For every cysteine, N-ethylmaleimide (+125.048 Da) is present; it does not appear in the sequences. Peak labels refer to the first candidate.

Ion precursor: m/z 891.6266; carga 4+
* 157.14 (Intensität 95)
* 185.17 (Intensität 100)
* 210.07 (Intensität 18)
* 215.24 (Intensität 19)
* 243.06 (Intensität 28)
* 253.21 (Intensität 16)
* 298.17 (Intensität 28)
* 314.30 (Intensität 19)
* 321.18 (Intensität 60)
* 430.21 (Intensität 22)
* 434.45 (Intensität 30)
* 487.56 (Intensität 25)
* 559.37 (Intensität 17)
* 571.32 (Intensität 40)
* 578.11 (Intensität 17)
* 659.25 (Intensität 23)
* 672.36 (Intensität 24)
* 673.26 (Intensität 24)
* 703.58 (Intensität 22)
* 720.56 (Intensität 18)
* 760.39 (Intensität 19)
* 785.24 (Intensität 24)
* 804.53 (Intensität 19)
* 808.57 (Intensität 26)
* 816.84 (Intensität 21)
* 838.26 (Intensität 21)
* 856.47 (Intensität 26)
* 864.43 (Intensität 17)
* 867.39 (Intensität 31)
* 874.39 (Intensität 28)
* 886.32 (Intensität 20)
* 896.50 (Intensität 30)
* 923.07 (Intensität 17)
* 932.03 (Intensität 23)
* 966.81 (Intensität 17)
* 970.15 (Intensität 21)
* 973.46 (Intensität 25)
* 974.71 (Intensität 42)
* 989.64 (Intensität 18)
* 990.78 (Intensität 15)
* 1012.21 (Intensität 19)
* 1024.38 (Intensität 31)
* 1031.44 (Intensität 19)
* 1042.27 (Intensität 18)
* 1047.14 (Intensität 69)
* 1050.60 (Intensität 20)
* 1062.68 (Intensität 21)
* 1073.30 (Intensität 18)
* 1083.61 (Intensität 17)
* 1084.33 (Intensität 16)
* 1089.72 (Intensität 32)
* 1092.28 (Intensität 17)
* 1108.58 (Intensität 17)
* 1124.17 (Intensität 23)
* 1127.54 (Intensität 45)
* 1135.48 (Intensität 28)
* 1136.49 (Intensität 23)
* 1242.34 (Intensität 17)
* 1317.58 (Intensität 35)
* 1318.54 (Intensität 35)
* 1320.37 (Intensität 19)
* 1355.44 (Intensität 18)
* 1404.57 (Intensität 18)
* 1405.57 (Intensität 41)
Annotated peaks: 321.18 = y3, 571.32 = y5, 672.36 = y6, 973.46 = y8, 1317.58 = y12, 659.25 = y12^2, 1404.57 = y13, 816.84 = y14^2, 785.24 = y20^3, 1089.72 = y28^3, 1127.54 = y29^3, 185.17 = b2, 298.17 = b3, 856.47 = b8, 808.57 = b14^2, 1124.17 = b19^2, 157.14 = a2, 974.71 = y25^3 or y17^2, 1318.54 = y12 13C
Possible identities:
  IALESEGRPEEQM[Oxidation]ESDNCSGGDDDWTHLSSK	90%
Formula: C144H219N41O61S2 | Backbone bonds with an ion: 12 of 30 | Precursor neutral mass: 3562.477 Da

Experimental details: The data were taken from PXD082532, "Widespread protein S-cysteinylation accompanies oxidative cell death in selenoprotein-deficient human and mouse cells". The study covers Homo sapiens and Mus musculus. enzyme=trypsin. Instrument: Orbitrap Fusion Lumos, HCD. Expect fragment mass errors of up to 0.5 m/z.